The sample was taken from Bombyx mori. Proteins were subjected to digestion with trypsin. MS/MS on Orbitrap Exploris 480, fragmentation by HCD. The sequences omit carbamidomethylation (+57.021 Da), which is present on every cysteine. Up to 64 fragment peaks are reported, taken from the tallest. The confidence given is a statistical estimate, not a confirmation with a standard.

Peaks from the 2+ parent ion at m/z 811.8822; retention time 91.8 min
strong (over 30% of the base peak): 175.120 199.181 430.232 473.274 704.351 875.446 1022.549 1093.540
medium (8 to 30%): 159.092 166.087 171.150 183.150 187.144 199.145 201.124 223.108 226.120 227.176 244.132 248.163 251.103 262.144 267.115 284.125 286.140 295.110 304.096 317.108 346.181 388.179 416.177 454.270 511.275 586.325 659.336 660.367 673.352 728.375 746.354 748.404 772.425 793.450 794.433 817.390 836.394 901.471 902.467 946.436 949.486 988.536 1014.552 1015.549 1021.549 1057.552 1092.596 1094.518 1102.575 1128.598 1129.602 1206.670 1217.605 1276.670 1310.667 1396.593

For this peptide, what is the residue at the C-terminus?
K = lysine.

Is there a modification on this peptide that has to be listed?
Nope.

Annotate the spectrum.
430.232 [y4] | 199.181 [a2] | 817.390 [y8] | 227.176 [b2] | 1396.593 [y13] | 946.436 [y9] | 746.354 [y7] | 262.144 [y2] | 244.132 [y2-H2O] | 586.325 [y6]

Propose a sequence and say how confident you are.
LLDGMFEACGVPADK
Confidence: confident
Close rivals: none close

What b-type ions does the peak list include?
b2.

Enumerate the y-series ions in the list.
y2, y4, y6, y7, y8, y9 and y13.

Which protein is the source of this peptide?
histidine--tRNA ligase (A0A8R2M283), residues 306 to 320 (other genes whose proteins hold it: 3).